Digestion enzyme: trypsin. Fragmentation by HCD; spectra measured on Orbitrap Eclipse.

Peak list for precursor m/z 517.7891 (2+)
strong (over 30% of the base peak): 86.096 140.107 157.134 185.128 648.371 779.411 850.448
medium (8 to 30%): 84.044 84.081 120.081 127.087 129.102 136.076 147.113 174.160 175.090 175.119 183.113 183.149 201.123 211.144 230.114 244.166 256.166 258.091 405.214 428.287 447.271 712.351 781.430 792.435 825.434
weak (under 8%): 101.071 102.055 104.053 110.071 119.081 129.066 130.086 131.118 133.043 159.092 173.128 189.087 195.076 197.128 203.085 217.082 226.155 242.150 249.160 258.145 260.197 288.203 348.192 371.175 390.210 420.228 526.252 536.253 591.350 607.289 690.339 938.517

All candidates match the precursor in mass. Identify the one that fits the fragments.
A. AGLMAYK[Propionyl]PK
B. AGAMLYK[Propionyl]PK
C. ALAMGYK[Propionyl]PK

The answer is C, ALAMGYK[Propionyl]PK.

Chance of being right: 0.90
Labelled peaks:
imm(K-NH3): 84.081
imm(L/I): 86.096
imm(M): 104.053
y1-H2O: 129.102
y1-NH3: 130.086
imm(Y): 136.076
y1: 147.113
a2: 157.134
internal AM-CO: 175.090
b2: 185.128
internal AM: 203.085
y2-H2O: 226.155
y2: 244.166
b3: 256.166
internal YK[Propionyl]: 348.192
y6^2: 390.210
internal GYK[Propionyl]: 405.214
y3: 428.287
internal MGYK[Propionyl]: 536.253
y4: 591.350
b6: 607.289
y5: 648.371
y6: 779.411
y7: 850.448